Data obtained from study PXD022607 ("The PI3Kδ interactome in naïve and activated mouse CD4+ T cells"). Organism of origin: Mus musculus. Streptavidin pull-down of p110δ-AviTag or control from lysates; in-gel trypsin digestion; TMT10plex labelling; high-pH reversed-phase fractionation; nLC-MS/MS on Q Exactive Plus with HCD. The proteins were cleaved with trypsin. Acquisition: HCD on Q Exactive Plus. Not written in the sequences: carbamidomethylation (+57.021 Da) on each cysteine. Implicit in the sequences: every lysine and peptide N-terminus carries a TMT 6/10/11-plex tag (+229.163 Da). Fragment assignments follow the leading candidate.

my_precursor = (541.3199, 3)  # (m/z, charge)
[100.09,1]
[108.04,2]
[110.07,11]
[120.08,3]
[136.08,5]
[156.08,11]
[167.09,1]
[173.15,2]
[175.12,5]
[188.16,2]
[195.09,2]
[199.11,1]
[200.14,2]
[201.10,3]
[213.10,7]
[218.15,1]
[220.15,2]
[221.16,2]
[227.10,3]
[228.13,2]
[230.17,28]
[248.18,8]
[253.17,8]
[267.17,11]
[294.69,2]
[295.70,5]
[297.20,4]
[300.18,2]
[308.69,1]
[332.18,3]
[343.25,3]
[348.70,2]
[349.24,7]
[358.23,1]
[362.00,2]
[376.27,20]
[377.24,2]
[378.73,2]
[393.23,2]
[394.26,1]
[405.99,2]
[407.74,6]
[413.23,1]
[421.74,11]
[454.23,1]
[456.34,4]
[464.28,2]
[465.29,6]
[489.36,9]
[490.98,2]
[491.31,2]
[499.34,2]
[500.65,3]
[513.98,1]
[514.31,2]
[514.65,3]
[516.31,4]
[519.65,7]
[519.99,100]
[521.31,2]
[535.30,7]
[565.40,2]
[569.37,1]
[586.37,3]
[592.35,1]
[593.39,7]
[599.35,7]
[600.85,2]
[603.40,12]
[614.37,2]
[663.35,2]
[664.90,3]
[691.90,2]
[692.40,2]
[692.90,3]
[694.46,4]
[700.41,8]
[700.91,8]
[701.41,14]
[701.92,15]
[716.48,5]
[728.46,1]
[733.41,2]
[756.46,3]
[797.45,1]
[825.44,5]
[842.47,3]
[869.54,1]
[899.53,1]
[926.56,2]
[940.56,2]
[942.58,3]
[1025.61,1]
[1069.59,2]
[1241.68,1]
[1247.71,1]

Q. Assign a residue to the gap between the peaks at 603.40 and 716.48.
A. The residue mass of leucine or isoleucine (L/I) is 113.08, which matches the gap of 113.08.

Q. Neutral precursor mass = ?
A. Using (m/z − 1.00728) × 3, the mass is 1620.938 Da.

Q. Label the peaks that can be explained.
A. 376.27 (y1 +K); 489.36 (y2 +I); 603.40 (y3 +N); 716.48 (y4 +I); 942.58 (y6 +PE); 377.24 (b1 +F); 267.17 (b2^2 +R); 586.37 (y3-NH3); 1025.61 (y7-CH4SO); 516.31 (b2-NH3); 663.35 (b3-NH3); 332.18 (b3-NH3^2); 842.47 (b5-CH4SO); 1069.59 (b7-CH4SO); 349.24 (a1); 519.99 (prec-CH4SO^3); 120.08 (imm. F); 230.17 (tag ion)

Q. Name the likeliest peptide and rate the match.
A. FRM(ox)PEINIK
Estimated probability: 99%

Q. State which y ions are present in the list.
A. y1, y2, y3, y4 and y6.

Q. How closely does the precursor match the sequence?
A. Calculated m/z: 541.3215; error: -3.0 ppm.